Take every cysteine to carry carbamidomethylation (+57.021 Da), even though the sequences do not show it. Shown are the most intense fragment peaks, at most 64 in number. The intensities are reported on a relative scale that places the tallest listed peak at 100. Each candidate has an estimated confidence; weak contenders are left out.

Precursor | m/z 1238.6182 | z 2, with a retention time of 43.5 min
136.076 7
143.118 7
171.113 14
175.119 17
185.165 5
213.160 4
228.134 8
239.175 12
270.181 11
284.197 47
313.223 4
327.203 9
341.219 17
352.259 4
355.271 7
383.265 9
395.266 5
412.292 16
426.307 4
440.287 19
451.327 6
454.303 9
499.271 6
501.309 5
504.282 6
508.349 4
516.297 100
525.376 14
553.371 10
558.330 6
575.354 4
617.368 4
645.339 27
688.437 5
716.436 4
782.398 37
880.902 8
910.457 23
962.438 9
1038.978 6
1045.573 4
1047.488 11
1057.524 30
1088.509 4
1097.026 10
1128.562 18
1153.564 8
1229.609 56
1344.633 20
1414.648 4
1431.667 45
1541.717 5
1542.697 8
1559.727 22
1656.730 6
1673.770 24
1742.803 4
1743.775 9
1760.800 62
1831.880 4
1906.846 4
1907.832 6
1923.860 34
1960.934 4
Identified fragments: {"175.119": "y1+", "516.297": "y4+", "645.339": "y5+", "782.398": "y6+", "910.457": "y7+", "1057.524": "y8+", "1128.562": "y9+", "1229.609": "y10+", "1344.633": "y11+", "1431.667": "y12+", "1559.727": "y13+", "1673.770": "y14+", "1760.800": "y15+", "880.902": "y15++", "1923.860": "y16+", "962.438": "y16++", "1047.488": "y18++", "1097.026": "y19++", "1153.564": "y20++", "171.113": "b2+", "284.197": "b3+", "383.265": "b4+", "440.287": "b5+", "553.371": "b6+", "716.436": "b7+", "1045.573": "b10+", "1960.934": "b18+", "499.271": "y4-NH3+", "1414.648": "y12-NH3+", "1541.717": "y13-H2O+", "1542.697": "y13-NH3+", "1656.730": "y14-NH3+", "1742.803": "y15-H2O+", "1743.775": "y15-NH3+", "1906.846": "y16-NH3+", "1038.978": "y18-NH3++", "1088.509": "y19-NH3++", "143.118": "a2+", "355.271": "a4+", "412.292": "a5+", "525.376": "a6+", "688.437": "a7+", "185.165": "int. LV-CO", "213.160": "int. LV", "270.181": "int. LVG", "136.076": "immonium Y"}
Peptide: GILVGLYSNQSDTAFQHEPMLR
Probability: 0.99
Could also be: none
PTMs: none | Formula: C109H170N30O34S | Theoretical neutral mass: 2475.2216 Da

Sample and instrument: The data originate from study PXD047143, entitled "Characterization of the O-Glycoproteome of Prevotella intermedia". Source organism: Prevotella intermedia ATCC 25611 = DSM 20706. Experimental condition: strain: ATCC 25611. Protease: trypsin. Acquired on Orbitrap Fusion Lumos.